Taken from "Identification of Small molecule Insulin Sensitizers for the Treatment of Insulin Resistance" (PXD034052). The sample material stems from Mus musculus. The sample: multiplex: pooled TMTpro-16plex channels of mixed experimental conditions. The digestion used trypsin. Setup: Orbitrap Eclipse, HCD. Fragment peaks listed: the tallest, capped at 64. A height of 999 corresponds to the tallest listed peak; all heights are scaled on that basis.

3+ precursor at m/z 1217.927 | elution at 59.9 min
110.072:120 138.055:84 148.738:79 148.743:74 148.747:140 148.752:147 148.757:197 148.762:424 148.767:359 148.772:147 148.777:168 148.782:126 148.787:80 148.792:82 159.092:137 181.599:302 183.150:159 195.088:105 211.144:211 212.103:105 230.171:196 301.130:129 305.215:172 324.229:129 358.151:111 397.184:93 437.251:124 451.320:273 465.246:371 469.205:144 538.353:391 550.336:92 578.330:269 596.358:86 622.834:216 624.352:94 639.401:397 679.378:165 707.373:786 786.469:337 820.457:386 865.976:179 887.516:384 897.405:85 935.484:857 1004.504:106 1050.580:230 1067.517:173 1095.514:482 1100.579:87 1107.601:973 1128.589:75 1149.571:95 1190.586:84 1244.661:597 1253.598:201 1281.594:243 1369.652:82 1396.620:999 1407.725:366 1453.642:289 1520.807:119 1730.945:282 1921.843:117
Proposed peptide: (tmtpro)-C(cam)LELDC(cam)WDGPNQEPIIYHGYTFTSK(tmtpro)
Confidence: 0.99
Modified residues: a TMTpro tag on the N-terminus, carbamidomethylation on C1, carbamidomethylation on C6 and a TMTpro tag on K25
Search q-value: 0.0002
Protein's organism: Mus musculus
Ion assignments:
110.072 120 Imm-H
138.055 84 ?
148.738 79 ?
148.743 74 ?
148.747 140 ?
148.752 147 ?
148.757 197 ?
148.762 424 ?
148.767 359 ?
148.772 147 ?
148.777 168 ?
148.782 126 ?
148.787 80 ?
148.792 82 ?
159.092 137 Imm-W
181.599 302 ?
183.150 159 int. PI-CO
195.088 105 int. HG
211.144 211 int. PI
212.103 105 int. PN
230.171 196 ?
301.130 129 int. YH
305.215 172 tag ion
324.229 129 int. PII
358.151 111 int. YHG
397.184 93 int. GPNQ
437.251 124 a1
451.320 273 y1
465.246 371 b1
469.205 144 int. PNQE
538.353 391 y2
550.336 92 a2
578.330 269 b2
596.358 86 ?
622.834 216 y8++
624.352 94 int. PIIYH
639.401 397 y3
679.378 165 a3
707.373 786 b3
786.469 337 y4
820.457 386 b4
865.976 179 y12++
887.516 384 y5
897.405 85 ?
935.484 857 b5
1004.504 106 ?
1050.580 230 y6
1067.517 173 a6
1095.514 482 b6
1100.579 87 ?
1107.601 973 y7
1128.589 75 y17++
1149.571 95 ?
1190.586 84 ?
1244.661 597 y8
1253.598 201 a7
1281.594 243 b7
1369.652 82 ?
1396.620 999 b8
1407.725 366 y9
1453.642 289 b9
1520.807 119 y10
1730.945 282 y12
1921.843 117 b13